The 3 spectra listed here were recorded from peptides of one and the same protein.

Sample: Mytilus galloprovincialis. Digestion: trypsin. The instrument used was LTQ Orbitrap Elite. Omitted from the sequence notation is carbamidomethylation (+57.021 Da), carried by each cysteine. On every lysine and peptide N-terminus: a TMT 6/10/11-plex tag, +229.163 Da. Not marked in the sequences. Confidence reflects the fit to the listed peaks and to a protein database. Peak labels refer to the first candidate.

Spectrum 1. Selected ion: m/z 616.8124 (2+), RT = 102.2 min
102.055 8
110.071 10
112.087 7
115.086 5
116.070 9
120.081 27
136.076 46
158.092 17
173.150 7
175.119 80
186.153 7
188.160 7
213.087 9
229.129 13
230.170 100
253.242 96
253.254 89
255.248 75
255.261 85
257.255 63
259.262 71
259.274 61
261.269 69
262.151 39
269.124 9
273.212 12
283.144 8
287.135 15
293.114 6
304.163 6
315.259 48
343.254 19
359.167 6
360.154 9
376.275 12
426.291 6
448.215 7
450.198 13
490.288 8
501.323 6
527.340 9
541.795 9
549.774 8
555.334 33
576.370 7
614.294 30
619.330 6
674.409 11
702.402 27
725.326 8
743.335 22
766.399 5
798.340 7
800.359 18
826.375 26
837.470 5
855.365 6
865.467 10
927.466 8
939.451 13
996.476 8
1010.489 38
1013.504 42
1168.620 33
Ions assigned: 175.119 (y1) | 304.163 (y2) | 614.294 (y4) | 743.335 (y5) | 343.254 (b1) | 490.288 (b2) | 619.330 (b3) | 766.399 (b4) | 158.092 (y1-NH3) | 287.135 (y2-NH3) | 450.198 (y3-NH3) | 725.326 (y5-H2O) | 826.375 (y6-CH4SO) | 426.291 (b2-CH4SO) | 555.334 (b3-CH4SO) | 702.402 (b4-CH4SO) | 865.467 (b5-CH4SO) | 315.259 (a1) | 102.055 (imm(E)) | 112.087 (imm(R-NH3)) | 120.081 (imm(F)) | 136.076 (imm(Y)) | 230.170 (intact tag)
Match: LM(ox)EFYER, 99%

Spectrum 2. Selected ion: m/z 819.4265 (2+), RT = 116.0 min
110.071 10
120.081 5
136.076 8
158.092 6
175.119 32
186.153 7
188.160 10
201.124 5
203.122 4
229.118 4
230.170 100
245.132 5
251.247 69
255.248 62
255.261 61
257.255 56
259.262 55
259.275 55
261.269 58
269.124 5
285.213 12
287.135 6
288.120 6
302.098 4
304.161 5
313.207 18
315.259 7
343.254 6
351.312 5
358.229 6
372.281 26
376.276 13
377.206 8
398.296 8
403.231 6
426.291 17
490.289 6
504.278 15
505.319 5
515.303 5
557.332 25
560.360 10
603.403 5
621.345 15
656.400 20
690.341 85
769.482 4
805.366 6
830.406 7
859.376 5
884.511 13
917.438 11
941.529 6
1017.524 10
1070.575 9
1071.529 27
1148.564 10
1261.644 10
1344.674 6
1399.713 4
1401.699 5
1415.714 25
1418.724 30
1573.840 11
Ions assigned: 175.119 (y1) | 304.161 (y2) | 403.231 (y3) | 504.278 (y4) | 690.341 (y6) | 805.366 (y7) | 1017.524 (y9) | 1148.564 (y10) | 1261.644 (y11) | 377.206 (b1) | 490.289 (b2) | 158.092 (y1-NH3) | 287.135 (y2-NH3) | 426.291 (b2-CH4SO) | 557.332 (b3-CH4SO) | 656.400 (b4-CH4SO) | 769.482 (b5-CH4SO) | 884.511 (b6-CH4SO) | 941.529 (b7-CH4SO) | 1070.575 (b8-CH4SO) | 230.170 (intact tag)
Match: M(ox)IMVLDGETVER, 99%

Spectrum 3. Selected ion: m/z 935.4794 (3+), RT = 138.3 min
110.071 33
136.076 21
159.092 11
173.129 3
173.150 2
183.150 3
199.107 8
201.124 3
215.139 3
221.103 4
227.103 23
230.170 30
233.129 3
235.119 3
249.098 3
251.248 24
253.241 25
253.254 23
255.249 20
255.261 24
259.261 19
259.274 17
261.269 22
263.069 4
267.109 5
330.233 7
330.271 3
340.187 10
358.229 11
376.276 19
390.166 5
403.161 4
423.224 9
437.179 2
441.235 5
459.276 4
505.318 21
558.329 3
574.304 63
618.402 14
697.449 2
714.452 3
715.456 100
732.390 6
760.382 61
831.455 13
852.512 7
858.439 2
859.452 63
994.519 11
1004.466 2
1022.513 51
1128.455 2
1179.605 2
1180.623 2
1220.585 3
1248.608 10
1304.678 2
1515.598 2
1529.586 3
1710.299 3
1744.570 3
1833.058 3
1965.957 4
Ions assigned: 376.276 (y1) | 505.318 (y2) | 618.402 (y3) | 715.456 (y4) | 852.512 (y5) | 358.229 (b1) | 459.276 (b2) | 574.304 (b3) | 760.382 (b4) | 859.452 (b5) | 1022.513 (b6) | 1248.608 (b8) | 697.449 (y4-H2O) | 330.233 (a1) | 732.390 (a4) | 831.455 (a5) | 994.519 (a6) | 173.129 (TV-CO internal) | 199.107 (PE-CO internal) | 201.124 (TV internal) | 215.139 (IT internal) | 227.103 (PE internal) | 235.119 (HP internal) | 249.098 (EH-H2O internal) | 263.069 (M(ox)D internal) | 267.109 (EH internal) | 340.187 (PEI internal) | 390.166 (YPE internal) | 403.161 (TDW internal) | 441.235 (PEIT internal) | 110.071 (imm(H)) | 136.076 (imm(Y)) | 159.092 (imm(W)) | 230.170 (intact tag)
Match: QTDWVYPEITVM(ox)DEHPLEK, 99%

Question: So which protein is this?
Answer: Complex I-49kD (MGAL_10B067506, A0A8B6F6I0).

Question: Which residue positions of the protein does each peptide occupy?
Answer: QTDWVYPEITVMDEHPLEK (63-81), MIMVLDGETVER (103-114), LMEFYER (216-222).

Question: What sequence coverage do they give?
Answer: Coverage: 38 of 469 residues, 8%.